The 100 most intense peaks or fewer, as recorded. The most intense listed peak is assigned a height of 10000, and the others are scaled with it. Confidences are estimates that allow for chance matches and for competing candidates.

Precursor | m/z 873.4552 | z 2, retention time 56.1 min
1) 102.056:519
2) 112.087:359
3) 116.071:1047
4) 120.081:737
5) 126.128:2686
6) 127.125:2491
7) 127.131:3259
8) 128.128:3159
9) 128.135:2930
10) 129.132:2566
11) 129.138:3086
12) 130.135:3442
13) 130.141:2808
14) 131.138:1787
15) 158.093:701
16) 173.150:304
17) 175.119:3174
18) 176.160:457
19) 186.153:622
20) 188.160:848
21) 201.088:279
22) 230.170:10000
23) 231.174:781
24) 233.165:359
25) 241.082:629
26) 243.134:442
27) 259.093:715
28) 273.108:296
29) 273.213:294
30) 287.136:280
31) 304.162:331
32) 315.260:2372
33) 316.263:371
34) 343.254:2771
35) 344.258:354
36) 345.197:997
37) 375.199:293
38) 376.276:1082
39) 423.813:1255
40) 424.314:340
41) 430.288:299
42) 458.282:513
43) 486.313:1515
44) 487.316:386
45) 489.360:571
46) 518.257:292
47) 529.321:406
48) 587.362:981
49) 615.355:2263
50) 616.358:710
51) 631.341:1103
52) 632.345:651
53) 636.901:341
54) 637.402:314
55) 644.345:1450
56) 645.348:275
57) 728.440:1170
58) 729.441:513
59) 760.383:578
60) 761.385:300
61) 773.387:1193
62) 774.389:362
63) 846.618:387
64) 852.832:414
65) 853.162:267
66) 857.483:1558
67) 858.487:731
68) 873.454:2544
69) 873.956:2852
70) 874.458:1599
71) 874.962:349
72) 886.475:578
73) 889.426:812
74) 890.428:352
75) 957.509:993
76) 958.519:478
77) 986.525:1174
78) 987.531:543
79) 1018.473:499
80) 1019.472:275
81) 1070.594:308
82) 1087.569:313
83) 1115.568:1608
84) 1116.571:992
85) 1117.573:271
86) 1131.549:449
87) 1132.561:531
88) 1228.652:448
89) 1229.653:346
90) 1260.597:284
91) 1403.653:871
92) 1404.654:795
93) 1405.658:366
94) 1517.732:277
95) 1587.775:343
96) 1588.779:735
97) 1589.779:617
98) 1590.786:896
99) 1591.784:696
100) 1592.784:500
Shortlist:
#1 (tmt)-IE(me)ELEEEIE(me)AER - 0.45
#2 (tmt)-IE(me)ELEEELE(me)AER - 0.45
Precursor neutral mass: 1744.896 Da
Assignments (first sequence): 102.056 E immonium; 112.087 R-NH3 immonium; 126.128 tag reporter; 127.125 tag reporter; 127.131 tag reporter; 128.128 tag reporter; 128.135 tag reporter; 129.132 tag reporter; 129.138 tag reporter; 130.135 tag reporter; 130.141 tag reporter; 131.138 tag reporter; 158.093 y1-NH3; 175.119 y1; 201.088 int AE; 230.170 cleaved tag; 231.174 cleaved tag isotope; 241.082 int EE-H2O; 243.134 int EL; 259.093 int EE; 273.108 int E(me)E; 287.136 y2-NH3; 304.162 y2; 315.260 a1; 316.263 a1 isotope; 343.254 b1; 344.258 b1 isotope; 375.199 y3; 486.313 b2; 487.316 b2 isotope; 518.257 y4; 587.362 a3; 615.355 b3; 616.358 b3 isotope; 631.341 y5; 632.345 y5 isotope; 728.440 b4; 729.441 b4 isotope; 760.383 y6; 761.385 y6 isotope; 857.483 b5; 858.487 b5 isotope; 873.454 prec++; 873.956 prec++ isotope; 874.458 prec++ 2nd isotope; 874.962 prec++ 3rd isotope; 889.426 y7; 890.428 y7 isotope; 986.525 b6; 987.531 b6 isotope; 1018.473 y8; 1019.472 y8 isotope; 1087.569 a7; 1115.568 b7; 1116.571 b7 isotope; 1117.573 b7 2nd isotope; 1131.549 y9; 1132.561 y9 isotope; 1228.652 b8; 1229.653 b8 isotope; 1260.597 y10; 1403.653 y11; 1404.654 y11 isotope; 1405.658 y11 2nd isotope

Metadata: Organism of origin: Mus musculus. Sample details: strain: C57BL/6 background; material: tibialis anterior muscle; health: mixed: healthy and Duchenne muscular dystrophy models; time: 80 weeks of age; multiplexed genotypes: wild type, mdx, mdx52 (3 mice each); fraction: IEF fraction 20. The digest was prepared with trypsin. The instrument in this experiment was Q Exactive; ions were fragmented by HCD.